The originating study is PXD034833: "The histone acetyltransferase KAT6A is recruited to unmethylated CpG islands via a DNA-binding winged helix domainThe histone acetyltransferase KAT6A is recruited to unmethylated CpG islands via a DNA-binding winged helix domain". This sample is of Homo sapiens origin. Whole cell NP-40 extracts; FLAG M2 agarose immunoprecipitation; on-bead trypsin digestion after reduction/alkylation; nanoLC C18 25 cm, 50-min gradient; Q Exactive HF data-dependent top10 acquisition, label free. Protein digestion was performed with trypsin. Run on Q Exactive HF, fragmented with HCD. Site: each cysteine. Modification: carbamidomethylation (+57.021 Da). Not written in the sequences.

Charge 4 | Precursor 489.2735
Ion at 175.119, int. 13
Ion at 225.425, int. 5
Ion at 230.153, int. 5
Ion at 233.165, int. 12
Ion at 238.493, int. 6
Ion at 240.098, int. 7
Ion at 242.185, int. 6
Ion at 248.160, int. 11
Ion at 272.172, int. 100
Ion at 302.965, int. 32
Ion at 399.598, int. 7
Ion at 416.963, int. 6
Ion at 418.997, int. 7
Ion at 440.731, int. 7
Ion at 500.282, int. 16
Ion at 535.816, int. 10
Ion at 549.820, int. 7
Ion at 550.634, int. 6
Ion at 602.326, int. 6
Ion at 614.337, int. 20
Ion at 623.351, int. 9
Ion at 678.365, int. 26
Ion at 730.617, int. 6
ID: IKDKADRATVEQVLDPR
ID confidence: 90%
Calculated monoisotopic mass: 1953.0643 Da | Explained intensity: 57% | Bonds covered: 7 of 16 | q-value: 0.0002 | From protein: Serine/threonine-protein kinase RIO1 (RIOK1, Q9BRS2) | Neutral mass: 1953.065 Da | Residues the ladder does not order: I1-K2, D3-V10, L14-D15
Peak labels: 175.119 y1, 272.172 y2, 500.282 y4, 242.185 b2, 549.820 b10^2, 614.337 b11^2, 678.365 b12^2